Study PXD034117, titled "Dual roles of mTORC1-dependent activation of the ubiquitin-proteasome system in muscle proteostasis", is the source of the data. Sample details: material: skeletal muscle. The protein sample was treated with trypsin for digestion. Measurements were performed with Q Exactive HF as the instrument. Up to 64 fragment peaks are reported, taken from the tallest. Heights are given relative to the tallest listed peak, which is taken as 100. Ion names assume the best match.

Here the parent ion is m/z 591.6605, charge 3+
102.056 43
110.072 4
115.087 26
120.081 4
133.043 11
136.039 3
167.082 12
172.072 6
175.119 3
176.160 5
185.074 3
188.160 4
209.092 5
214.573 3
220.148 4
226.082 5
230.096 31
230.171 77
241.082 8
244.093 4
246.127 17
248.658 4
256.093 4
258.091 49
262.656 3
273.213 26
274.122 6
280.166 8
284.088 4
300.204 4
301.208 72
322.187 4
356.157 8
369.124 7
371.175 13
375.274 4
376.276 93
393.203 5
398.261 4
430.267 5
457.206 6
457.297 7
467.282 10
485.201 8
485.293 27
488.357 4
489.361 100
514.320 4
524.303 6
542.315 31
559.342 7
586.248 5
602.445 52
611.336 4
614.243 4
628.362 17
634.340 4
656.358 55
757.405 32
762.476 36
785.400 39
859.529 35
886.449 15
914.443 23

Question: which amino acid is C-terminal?
Residue: lysine (K).

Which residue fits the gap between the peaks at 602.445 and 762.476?
The residue matching the gap of 160.031 is cysteine (C) with carbamidomethylation, residue mass 160.031.

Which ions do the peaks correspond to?
376.276 y1 | 489.361 y2 | 602.445 y3 | 762.476 y4 | 859.529 y5 | 430.267 y5++ | 301.208 b1 | 398.261 b2 | 485.293 b3 | 542.315 b4 | 656.358 b5 | 785.400 b6 | 914.443 b7 | 467.282 b3-H2O | 524.303 b4-H2O | 273.213 a1 | 457.297 a3 | 514.320 a4 | 628.362 a5 | 757.405 a6 | 886.449 a7 | 172.072 int GN | 226.082 int NE-H2O | 230.096 int PC(cam)-CO | 244.093 int NE | 246.127 int C(cam)L-CO | 258.091 int PC(cam) | 274.122 int C(cam)L | 356.157 int PSGN | 371.175 int PC(cam)L | 485.201 int PSGNE | 614.243 int PSGNEE | 102.056 imm(E) | 133.043 imm(C(cam)) | 230.171 tag ion

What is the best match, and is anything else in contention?
(tmt)-APSGNEEPC(cam)LLK(tmt) (confidence 99%)

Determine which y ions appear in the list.
y1, y2, y3, y4 and y5.

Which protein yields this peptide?
Filamin-C (Flnc, Q8VHX6), residues 1984 to 1995.

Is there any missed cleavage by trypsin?
It has none.

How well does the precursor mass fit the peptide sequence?
theoretical_mz=591.6587; error=+3.0 ppm.